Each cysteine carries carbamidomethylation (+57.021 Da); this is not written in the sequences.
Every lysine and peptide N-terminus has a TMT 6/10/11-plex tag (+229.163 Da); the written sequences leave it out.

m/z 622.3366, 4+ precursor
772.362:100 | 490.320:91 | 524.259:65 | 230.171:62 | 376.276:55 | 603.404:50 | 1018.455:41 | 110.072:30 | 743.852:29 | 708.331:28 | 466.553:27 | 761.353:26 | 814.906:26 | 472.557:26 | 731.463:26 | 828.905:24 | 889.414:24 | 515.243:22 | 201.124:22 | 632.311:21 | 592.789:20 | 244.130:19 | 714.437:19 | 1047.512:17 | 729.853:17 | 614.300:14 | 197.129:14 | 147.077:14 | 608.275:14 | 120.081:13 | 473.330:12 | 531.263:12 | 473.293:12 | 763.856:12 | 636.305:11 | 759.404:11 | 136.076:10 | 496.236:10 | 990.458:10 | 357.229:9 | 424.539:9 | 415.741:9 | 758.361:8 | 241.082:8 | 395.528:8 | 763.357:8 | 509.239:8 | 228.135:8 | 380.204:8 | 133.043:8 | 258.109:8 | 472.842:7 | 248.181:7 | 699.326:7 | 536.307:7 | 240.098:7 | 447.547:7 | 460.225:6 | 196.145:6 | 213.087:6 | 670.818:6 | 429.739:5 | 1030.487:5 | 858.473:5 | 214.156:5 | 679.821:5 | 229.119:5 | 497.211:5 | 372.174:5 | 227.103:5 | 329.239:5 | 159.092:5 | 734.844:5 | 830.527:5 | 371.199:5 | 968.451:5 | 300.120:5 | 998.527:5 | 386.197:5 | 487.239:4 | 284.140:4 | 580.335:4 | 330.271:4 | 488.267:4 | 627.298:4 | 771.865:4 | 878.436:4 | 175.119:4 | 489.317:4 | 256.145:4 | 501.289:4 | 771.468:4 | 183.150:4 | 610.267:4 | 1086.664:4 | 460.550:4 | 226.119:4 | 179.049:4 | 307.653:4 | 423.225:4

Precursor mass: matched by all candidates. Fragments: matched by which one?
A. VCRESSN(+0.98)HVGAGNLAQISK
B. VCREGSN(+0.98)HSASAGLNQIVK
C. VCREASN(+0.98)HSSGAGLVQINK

The answer is C. Matched b and y ions per candidate: 2 for A, 10 for B and 22 for C.

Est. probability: 99%
Identified fragments: 110.072 = imm H; 133.043 = imm C(cam); 228.135 = internal VQ; 230.171 = intact tag; 329.239 = b1; 376.276 = y1; 395.528 = b8(3+); 423.225 = b5(2+); 424.539 = b9(3+); 472.557 = b11(3+); 473.293 = y2-NH3; 490.320 = y2; 496.236 = b12(3+); 515.243 = b13(3+); 524.259 = b7(2+); 592.789 = b8(2+); 603.404 = y3; 627.298 = b9-H2O(2+); 636.305 = b9(2+); 670.818 = b10-H2O(2+); 679.821 = b10(2+); 699.326 = b11-H2O(2+); 708.331 = b11(2+); 714.437 = y4-NH3; 731.463 = y4; 734.844 = b12-H2O(2+); 743.852 = b12(2+); 763.357 = b13-H2O(2+); 763.856 = b13-H2O(2+) iso1; 772.362 = b13(2+); 828.905 = b14(2+); 830.527 = y5; 878.436 = b15(2+); 1030.487 = b7-NH3; 1047.512 = b7